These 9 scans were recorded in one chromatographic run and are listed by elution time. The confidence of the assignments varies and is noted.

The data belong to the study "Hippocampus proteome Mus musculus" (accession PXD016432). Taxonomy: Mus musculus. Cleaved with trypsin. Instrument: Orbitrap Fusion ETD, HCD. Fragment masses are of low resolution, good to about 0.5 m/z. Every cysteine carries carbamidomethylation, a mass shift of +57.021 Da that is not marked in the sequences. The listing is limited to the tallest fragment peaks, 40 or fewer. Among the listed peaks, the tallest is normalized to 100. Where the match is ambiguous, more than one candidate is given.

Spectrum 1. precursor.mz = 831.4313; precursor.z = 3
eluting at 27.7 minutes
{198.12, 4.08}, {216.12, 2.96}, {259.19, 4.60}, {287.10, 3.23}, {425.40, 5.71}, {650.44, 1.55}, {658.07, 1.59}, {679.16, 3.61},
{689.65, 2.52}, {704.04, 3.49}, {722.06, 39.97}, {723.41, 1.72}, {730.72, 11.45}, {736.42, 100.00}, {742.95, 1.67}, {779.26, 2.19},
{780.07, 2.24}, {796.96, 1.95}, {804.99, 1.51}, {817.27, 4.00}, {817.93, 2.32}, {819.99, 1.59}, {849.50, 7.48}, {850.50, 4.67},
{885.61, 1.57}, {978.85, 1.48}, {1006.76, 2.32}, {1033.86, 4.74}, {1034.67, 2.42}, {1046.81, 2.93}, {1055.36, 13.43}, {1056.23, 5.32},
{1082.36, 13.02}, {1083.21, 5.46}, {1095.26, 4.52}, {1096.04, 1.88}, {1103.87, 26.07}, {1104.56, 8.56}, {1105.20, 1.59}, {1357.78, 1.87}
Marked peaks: {"y9+": 849.50, "y9++": 425.40, "y14++": 679.16, "y20++": 1006.76, "y21++ +P": 1055.36, "y21+++": 704.04, "y22++ +P": 1103.87, "y22+++": 736.42, "b3+ +ASG": 216.12, "b4+ +A": 287.10, "b9+": 723.41, "b3-H2O+": 198.12, "y9+ M+1": 850.50}
Putative IDs:
* ASGAPPGGQQ[Deamidated]RQGPPQKPPGPAGPTR	35%
* ASGAPPGGQQRQGPPQ[Deamidated]KPPGPAGPTR	20%
* ASGAPPGGQQRQ[Deamidated]GPPQKPPGPAGPTR	15%
Localization is not certain.

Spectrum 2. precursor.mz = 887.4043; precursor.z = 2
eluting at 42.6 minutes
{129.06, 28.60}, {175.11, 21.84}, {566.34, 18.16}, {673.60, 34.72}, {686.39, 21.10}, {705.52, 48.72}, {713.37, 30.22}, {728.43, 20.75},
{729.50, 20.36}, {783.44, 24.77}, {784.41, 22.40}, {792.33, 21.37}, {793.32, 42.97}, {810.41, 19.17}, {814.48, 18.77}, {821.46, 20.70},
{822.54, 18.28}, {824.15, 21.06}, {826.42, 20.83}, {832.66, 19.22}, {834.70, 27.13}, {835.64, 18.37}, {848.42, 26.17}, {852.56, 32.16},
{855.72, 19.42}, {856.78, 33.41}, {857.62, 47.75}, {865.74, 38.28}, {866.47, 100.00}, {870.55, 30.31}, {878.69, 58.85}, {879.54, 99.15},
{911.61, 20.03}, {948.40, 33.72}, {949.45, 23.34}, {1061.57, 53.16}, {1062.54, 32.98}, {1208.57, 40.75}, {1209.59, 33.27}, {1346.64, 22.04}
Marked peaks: {"y1+ +R": 175.11, "y5+": 705.52, "y7+ +QD": 948.40, "y8+ +L": 1061.57, "y9+ +F": 1208.57, "y10++ +H": 673.60, "b4+": 566.34, "b5+ +F": 713.37, "b6+ +L": 826.42, "y11-H2O++": 728.43, "p-H2O++": 878.69, "y7+ M+1": 949.45, "y8+ M+1": 1062.54, "y9+ M+1": 1209.59}
Putative IDs:
* [Carbamyl]-EQQHFLQDCQELR	30%

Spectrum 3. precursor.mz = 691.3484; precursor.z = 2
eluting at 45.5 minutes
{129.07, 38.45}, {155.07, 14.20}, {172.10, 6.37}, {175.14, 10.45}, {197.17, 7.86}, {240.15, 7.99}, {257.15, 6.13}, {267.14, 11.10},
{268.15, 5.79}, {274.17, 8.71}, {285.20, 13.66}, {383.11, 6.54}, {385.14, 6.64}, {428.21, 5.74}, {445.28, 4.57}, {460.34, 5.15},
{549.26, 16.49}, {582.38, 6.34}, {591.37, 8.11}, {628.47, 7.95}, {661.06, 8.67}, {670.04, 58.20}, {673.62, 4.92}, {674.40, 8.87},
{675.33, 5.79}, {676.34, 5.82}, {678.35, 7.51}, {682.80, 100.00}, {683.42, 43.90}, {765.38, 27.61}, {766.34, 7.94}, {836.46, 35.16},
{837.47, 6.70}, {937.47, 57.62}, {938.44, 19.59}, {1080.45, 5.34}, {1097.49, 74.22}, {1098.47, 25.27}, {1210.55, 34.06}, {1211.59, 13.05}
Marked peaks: {"y1+ +R": 175.14, "y4+ +NFL": 549.26, "y5+ +E": 678.35, "y6+ +S": 765.38, "y6++": 383.11, "y7+ +A": 836.46, "y8+ +T": 937.47, "y9+ +C": 1097.49, "y10+ +I": 1210.55, "b1+ +[Carbamyl]-K": 172.10, "b2+ +I": 285.20, "b3+ +C": 445.28, "y8-H2O++": 460.34, "y9-NH3+": 1080.45, "b2-H2O+": 267.14, "b3-NH3+": 428.21, "a2+": 257.15, "a6+": 676.34, "p-H2O++": 682.80, "y6+ M+1": 766.34, "y7+ M+1": 837.47, "y8+ M+1": 938.44, "y9+ M+1": 1098.47, "y10+ M+1": 1211.59}
Putative IDs:
* [Carbamyl]-KICTASENFLR	90%

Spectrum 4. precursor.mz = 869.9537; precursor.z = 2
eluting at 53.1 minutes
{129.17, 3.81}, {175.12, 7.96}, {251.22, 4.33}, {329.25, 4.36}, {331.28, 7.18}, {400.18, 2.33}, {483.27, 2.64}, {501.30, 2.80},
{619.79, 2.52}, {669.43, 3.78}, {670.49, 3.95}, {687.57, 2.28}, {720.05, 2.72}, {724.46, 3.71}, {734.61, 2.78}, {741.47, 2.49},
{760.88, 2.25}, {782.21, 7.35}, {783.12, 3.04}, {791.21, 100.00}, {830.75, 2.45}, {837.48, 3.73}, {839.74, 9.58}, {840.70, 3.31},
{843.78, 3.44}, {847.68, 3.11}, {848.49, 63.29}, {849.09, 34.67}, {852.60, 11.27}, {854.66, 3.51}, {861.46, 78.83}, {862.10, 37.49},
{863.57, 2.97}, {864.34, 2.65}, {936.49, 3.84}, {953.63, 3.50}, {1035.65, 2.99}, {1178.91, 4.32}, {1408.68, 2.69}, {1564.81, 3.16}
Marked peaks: {"y1+ +R": 175.12, "y2+ +R": 331.28, "y6+": 741.47, "y7+ +L": 854.66, "y8+ +V": 953.63, "y13++": 734.61, "y14++ +L": 791.21, "b3+ +[Carbamyl]-DLG": 329.25, "b4+ +A": 400.18, "b5+ +T": 501.30, "b6+ +W": 687.57, "b13+": 1408.68, "b14+ +R": 1564.81, "y6-NH3+": 724.46, "y7-NH3+": 837.48, "y8-NH3+": 936.49, "y9-NH3+": 1035.65, "b5-H2O+": 483.27, "b6-H2O+": 669.43}
Putative IDs:
* [Carbamyl]-DLGATWVVLGHSERR	85%

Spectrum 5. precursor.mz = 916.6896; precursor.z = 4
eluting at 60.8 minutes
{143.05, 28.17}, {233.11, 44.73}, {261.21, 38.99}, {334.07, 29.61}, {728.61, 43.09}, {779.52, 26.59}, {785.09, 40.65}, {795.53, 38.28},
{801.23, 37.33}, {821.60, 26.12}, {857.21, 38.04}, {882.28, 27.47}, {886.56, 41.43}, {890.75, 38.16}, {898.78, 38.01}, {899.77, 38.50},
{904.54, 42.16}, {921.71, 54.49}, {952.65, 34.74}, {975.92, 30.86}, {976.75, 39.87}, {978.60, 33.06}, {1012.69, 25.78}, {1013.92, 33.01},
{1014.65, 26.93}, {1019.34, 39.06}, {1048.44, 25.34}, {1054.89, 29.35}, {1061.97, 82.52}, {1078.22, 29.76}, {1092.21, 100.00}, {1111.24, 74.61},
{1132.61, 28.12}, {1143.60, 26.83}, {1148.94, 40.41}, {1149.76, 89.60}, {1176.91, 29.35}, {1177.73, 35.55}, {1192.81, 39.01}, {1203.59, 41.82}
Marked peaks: {"y8+": 898.78, "y16++": 921.71, "y18++ +AL": 1013.92, "y21++ +PTQ": 1176.91, "y21+++": 785.09, "y28+++": 1061.97, "y30+++ +DF": 1148.94, "y31+++ +M": 1192.81, "b3+ +SMD": 334.07, "b17++": 975.92, "y27-H2O+++": 1012.69, "y15++ or y23+++": 857.21}
Putative IDs:
* SMDFEEAERSEPTQALELTEDDIKEDGIVPLR via the M+1 peak	30%

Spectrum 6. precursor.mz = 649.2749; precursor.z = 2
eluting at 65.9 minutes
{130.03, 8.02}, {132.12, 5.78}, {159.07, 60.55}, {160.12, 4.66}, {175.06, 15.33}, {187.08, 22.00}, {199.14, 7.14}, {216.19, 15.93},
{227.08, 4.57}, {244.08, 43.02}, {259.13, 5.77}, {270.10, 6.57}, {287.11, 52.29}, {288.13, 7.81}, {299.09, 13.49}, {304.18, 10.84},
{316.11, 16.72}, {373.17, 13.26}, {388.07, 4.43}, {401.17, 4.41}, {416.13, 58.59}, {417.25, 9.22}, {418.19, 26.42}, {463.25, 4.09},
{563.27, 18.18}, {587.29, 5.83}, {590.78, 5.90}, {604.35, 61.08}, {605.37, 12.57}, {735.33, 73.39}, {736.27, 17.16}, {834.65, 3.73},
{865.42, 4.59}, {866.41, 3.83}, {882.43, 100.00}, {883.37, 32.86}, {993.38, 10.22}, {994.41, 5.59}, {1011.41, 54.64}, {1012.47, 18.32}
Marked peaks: {"y1+ +R": 175.06, "y2+ +E": 304.18, "y3+ +N": 418.19, "y4+ +W": 604.35, "y5+ +M": 735.33, "y6+ +F": 882.43, "y7+ +E": 1011.41, "b2+ +[Carbamyl]-GW": 287.11, "b3+ +E": 416.13, "b4+ +F": 563.27, "y3-NH3+": 401.17, "y4-NH3+": 587.29, "y6-NH3+": 865.42, "y7-H2O+": 993.38, "b2-NH3+": 270.10, "a2+": 259.13, "a3+": 388.07, "imm. W": 159.07, "b3+ M+1": 417.25, "y4+ M+1": 605.37, "y5+ M+1": 736.27, "y6+ M+1": 883.37, "y7+ M+1": 1012.47}
Putative IDs:
* [Carbamyl]-GWEFMWNER	85%

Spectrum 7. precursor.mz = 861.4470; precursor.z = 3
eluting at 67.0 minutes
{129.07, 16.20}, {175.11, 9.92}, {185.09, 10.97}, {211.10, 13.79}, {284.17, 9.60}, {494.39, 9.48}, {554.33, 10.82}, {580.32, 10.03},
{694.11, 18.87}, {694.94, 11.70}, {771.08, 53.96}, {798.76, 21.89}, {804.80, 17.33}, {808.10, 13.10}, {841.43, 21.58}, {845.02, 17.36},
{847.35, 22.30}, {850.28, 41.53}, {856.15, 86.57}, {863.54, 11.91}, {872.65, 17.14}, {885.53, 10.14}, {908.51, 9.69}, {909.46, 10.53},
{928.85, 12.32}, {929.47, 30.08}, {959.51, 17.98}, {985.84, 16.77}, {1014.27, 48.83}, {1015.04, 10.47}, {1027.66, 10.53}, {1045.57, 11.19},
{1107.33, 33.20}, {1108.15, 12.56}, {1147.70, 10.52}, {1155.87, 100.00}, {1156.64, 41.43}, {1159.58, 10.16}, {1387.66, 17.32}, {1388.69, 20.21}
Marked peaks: {"y1+ +R": 175.11, "y7+": 908.51, "y8+ +H": 1045.57, "y9+ +N": 1159.58, "y9++": 580.32, "y11++ +NL": 694.11, "y13++ +VE": 808.10, "y14++ +E": 872.65, "y15++ +I": 928.85, "y16++ +I": 985.84, "y17++ +G": 1014.27, "y18++ +W": 1107.33, "y19++ +P": 1155.87, "y19+++": 771.08, "y20+++ +T": 804.80, "y8-H2O+": 1027.66, "y14-H2O++": 863.54}
Putative IDs:
* K[Carbamyl]TPWGIIEVENLNHCEFALLR	45%
* [Carbamyl]-KTPWGIIEVENLNHCEFALLR	25%
Localization is not certain.

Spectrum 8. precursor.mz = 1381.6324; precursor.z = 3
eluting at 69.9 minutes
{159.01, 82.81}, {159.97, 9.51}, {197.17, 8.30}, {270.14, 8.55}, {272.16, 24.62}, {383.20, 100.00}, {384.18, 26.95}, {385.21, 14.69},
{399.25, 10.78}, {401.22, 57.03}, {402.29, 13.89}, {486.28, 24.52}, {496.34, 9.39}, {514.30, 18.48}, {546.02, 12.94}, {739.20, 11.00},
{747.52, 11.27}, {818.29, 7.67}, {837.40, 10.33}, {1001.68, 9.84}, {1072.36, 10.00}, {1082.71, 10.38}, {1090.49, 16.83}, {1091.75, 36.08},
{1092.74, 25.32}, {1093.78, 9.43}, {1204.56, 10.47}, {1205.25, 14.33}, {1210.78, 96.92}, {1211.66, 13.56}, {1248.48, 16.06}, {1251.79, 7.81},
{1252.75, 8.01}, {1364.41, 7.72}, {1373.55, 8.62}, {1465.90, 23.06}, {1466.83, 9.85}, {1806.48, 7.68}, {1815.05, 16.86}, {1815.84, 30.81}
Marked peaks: {"y3+ +HSR": 399.25, "y6+ +WHD": 837.40, "y9+ +PGV": 1090.49, "y9++": 546.02, "y12++ +QFQ": 747.52, "y20++": 1252.75, "y24++": 1465.90, "y27+++ +NNS": 1082.71, "y31+++": 1210.78, "y32+++ +I": 1248.48, "b3+ +LTW": 401.22, "b2-H2O+": 197.17, "b3-H2O+": 383.20, "b4-H2O+": 496.34, "a4+": 486.28, "b4+ or y4+": 514.30, "y17++ or y9-H2O+": 1072.36, "y31++ or b31++": 1815.05, "imm. W": 159.01, "b3-H2O+ M+1": 384.18, "b3+ M+1": 402.29}
Putative IDs:
* LTWIPGDDNNSPITDYVVQ[Deamidated]FEEDQFQPGVWHDHSR	30%
* LTWIPGDDNNSPITDYVVQFEEDQFQ[Deamidated]PGVWHDHSR	20%
* LTWIPGDDNNSPITDYVVQFEEDQ[Deamidated]FQPGVWHDHSR	20%
Localization is not certain.

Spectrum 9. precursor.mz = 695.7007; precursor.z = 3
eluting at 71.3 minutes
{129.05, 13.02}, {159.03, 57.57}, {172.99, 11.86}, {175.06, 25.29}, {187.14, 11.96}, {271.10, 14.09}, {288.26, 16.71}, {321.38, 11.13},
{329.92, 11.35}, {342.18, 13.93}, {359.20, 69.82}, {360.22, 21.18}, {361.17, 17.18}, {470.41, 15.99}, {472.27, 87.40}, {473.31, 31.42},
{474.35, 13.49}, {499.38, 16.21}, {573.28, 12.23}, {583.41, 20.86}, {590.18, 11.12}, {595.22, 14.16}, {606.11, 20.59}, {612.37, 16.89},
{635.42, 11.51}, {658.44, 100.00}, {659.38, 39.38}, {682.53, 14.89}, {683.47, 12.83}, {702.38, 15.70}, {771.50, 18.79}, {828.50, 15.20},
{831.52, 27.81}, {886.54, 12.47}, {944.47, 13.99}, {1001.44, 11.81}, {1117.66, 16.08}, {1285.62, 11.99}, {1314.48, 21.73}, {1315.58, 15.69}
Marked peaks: {"y1+ +R": 175.06, "y2+ +L": 288.26, "y3+ +A": 359.20, "y4+ +I": 472.27, "y5+ +W": 658.44, "y5++": 329.92, "y6+ +L": 771.50, "y7+ +D": 886.54, "y8+ +D": 1001.44, "b2+ +[Carbamyl]-VK": 271.10, "b4+ +EV": 499.38, "b5+ +L": 612.37, "b11+": 1314.48, "y3-NH3+": 342.18, "imm. W": 159.03, "y3+ M+1": 360.22, "y4+ M+1": 473.31, "y5+ M+1": 659.38, "b11+ M+1": 1315.58}
Putative IDs:
* [Carbamyl]-VKEVLLDEDDDLWIALR	70%
* VK[Carbamyl]EVLLDEDDDLWIALR	15%
Localization is not certain.